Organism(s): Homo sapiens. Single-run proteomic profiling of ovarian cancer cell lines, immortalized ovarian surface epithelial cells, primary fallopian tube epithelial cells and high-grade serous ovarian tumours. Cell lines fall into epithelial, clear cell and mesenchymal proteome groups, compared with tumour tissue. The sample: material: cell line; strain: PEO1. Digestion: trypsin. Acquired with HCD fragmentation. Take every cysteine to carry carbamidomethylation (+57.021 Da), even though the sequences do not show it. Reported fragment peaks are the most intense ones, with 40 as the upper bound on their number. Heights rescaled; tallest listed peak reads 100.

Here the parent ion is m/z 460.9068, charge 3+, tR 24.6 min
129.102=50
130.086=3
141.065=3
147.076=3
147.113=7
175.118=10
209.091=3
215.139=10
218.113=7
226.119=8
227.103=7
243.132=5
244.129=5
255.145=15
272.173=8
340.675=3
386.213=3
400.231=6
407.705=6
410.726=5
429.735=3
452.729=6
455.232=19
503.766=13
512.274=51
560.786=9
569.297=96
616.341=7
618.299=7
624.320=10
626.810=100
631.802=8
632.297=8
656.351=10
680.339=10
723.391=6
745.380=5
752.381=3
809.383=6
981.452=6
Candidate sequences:
* KDNPNRGNVNPR (confident, 99%)
PTMs: none
Elemental formula: C55H93N23O19
Calculated mass: 1379.7018 Da
Error: -2.3 ppm
Bonds covered: 8 of 11
Measured neutral mass: 1379.699 Da
Identified fragments: 175.118: y1, 272.173: y2, 386.213: y3, 656.351: y6, 512.274: y9^2, 569.297: y10^2, 626.810: y11^2, 244.129: b2, 455.232: b4, 255.145: y2-17, 503.766: y9-17^2, 560.786: y10-17^2, 618.299: y11-17^2, 226.119: b2-18, 227.103: b2-17